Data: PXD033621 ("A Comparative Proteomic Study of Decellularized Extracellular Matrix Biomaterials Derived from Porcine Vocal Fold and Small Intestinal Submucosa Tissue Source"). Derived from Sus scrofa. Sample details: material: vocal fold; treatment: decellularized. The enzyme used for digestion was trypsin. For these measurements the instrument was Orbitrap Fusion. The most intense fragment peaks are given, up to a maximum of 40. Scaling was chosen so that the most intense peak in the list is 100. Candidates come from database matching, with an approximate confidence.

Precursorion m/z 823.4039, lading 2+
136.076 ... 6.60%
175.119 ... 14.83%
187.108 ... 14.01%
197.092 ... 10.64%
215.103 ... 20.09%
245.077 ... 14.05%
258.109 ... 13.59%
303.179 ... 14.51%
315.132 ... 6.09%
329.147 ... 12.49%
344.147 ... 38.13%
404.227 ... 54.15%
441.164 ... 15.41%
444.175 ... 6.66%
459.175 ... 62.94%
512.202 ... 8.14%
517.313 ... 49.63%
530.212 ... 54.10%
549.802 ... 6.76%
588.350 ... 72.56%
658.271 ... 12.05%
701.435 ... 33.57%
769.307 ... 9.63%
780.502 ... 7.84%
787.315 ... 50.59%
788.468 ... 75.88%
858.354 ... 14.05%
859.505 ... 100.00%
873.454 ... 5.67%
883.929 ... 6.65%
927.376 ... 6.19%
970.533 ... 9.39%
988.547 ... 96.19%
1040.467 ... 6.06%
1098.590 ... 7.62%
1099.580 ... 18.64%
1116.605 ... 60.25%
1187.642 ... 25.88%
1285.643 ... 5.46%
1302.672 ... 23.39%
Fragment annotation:
- 175.119: y(1)
- 187.108: a(2)
- 197.092: b(2)-H2O
- 215.103: b(2)
- 245.077: int ED
- 258.109: int QE
- 303.179: y(2)
- 315.132: int DAQ
- 329.147: int AQE
- 344.147: b(3)
- 404.227: y(3)
- 441.164: b(4)-H2O
- 444.175: int EDAQ
- 459.175: b(4)
- 512.202: b(5)-H2O
- 517.313: y(4)
- 530.212: b(5)
- 549.802: y(10)-H2O++
- 588.350: y(5)
- 658.271: b(6)
- 701.435: y(6)
- 769.307: b(7)-H2O
- 787.315: b(7)
- 788.468: y(7)
- 858.354: b(8)
- 859.505: y(8)
- 927.376: b(9)-H2O
- 970.533: y(9)-H2O
- 988.547: y(9)
- 1040.467: b(10)-H2O
- 1098.590: y(10)-H2O
- 1099.580: y(10)-NH3
- 1116.605: y(10)
- 1187.642: y(11)
- 1285.643: y(12)-NH3
- 1302.672: y(12)
Peptide: (+27.99)-SVEDAQEASLALTQR - 85% or S(+27.99)VEDAQEASLALTQR - 5%
PTMs: formylation on the N-terminus
Molecular formula: C67H112N20O28
Calculated monoisotopic mass: 1644.7955 Da
Explained intensity: 97%
Bonds covered: 13 of 14
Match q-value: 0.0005
Precursor neutral mass: 1644.793 Da
Order taken from the database: S1-V2